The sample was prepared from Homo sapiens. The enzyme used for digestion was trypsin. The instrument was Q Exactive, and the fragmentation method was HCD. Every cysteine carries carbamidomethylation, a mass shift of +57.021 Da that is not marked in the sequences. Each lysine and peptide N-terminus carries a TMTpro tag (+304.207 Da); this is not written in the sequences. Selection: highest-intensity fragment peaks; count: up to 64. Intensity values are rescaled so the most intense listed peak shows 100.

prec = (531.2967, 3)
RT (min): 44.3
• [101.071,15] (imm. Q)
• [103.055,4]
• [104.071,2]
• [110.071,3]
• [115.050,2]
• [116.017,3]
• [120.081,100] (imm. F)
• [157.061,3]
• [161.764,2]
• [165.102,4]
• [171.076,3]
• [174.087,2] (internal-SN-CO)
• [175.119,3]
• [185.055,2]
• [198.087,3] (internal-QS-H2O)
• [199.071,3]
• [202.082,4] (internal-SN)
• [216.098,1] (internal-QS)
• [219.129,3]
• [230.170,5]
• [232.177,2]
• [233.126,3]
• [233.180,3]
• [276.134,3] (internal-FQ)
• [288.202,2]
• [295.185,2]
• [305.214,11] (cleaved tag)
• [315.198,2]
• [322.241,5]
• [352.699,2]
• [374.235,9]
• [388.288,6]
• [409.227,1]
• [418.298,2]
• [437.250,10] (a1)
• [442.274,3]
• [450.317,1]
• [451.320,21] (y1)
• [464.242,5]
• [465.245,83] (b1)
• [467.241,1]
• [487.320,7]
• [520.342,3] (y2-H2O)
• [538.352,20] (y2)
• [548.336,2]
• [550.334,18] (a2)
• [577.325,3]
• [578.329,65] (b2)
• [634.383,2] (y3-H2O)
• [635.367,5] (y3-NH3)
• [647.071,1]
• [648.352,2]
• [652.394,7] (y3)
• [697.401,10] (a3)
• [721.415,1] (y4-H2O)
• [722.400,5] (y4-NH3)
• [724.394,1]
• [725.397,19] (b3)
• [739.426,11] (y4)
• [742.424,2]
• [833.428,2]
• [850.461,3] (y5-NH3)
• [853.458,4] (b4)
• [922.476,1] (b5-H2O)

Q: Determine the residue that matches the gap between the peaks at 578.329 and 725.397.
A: Delta = 147.068; match: phenylalanine (F) (residue mass 147.068).

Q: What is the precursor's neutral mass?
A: 1590.868 Da [(m/z − 1.00728) × 3].

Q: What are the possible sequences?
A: CLFQSNSK - 99%

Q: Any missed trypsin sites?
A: Zero missed sites.

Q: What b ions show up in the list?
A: b1, b2, b3 and b4.

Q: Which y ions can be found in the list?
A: y1, y2, y3 and y4.

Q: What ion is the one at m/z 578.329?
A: At m/z 578.329: b2, corresponding to the first 2 residues (CL), charge 1+.